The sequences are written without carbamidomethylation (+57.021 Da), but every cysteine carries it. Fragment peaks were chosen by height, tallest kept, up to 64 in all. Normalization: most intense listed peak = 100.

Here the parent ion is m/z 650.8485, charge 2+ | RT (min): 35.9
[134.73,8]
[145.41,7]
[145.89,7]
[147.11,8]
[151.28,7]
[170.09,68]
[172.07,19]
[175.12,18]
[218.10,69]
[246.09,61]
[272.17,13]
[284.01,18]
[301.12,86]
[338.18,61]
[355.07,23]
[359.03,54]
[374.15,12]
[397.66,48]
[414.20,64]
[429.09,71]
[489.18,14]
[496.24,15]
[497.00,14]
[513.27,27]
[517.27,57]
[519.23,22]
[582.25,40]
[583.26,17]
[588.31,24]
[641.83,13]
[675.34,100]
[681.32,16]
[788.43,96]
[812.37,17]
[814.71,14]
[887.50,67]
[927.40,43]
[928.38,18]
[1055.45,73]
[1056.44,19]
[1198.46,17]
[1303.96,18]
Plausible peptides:
  [+43.0058]-QLEVLVSDQAR | 85%
Mods: carbamylation on the N-terminus | Chemical formula: C54H93N17O20 | Theoretical neutral mass: 1299.6783 Da | Share of listed intensity explained: 28% | Backbone bonds with an ion: 5 of 10 | Protein: Keratin, type II cuticular Hb4 (KRT84, Q9NSB2) | Residues the ladder does not order: L2-E3, V6-A10
What each peak is:
m/z 172.07: b1+
m/z 175.12: y1+
m/z 414.20: b3+
m/z 496.24: b4-NH3+
m/z 513.27: b4+
m/z 675.34: y6+
m/z 788.43: y7+
m/z 887.50: y8+

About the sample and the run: The analysed material came from Homo sapiens. The peptides result from digestion with trypsin. The technique used to fragment the peptides was HCD.